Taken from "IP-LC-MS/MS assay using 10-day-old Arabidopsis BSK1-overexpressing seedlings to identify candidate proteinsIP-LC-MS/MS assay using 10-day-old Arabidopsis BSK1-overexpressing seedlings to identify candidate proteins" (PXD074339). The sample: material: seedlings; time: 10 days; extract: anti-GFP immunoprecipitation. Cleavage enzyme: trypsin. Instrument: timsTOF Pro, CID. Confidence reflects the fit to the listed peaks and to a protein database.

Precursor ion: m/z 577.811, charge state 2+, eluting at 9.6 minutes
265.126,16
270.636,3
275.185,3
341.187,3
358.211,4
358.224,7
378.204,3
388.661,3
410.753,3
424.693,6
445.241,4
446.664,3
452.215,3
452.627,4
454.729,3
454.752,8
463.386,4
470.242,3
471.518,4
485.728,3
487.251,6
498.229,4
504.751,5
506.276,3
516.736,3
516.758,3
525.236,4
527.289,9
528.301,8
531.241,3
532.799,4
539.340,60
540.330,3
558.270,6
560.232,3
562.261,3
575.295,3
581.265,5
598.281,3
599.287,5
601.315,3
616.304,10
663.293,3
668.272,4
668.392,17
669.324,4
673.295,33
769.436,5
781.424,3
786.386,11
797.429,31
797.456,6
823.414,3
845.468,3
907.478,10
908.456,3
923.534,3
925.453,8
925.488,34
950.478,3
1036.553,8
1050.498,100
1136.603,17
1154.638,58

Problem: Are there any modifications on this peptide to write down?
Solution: No modification to report.

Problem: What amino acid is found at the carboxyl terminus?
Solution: The residue is arginine (R).

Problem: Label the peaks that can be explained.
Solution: 539.340 y5, 668.392 y6 +E, 797.429 y7 +E, 925.488 y8 +Q, 527.289 y9(2+) +K, 358.211 b3 +TKQ, 487.251 b4 +E, 616.304 b5 +E, 907.478 y8-H2O, 908.456 y8-NH3, 454.729 y8-NH3(2+), 1036.553 y9-NH3, 341.187 b3-NH3, 598.281 b5-H2O, 599.287 b5-NH3, 1154.638 p

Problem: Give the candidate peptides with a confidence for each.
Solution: TKQEEPPVAR (0.99)

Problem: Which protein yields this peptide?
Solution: Suppressor of mec-8 and unc-52 protein homolog 2 (SMU2, O48713), residues 278 to 287 (not unique: other genes encoding it, 2).

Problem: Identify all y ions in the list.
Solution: y5, y6, y7, y8 and y9.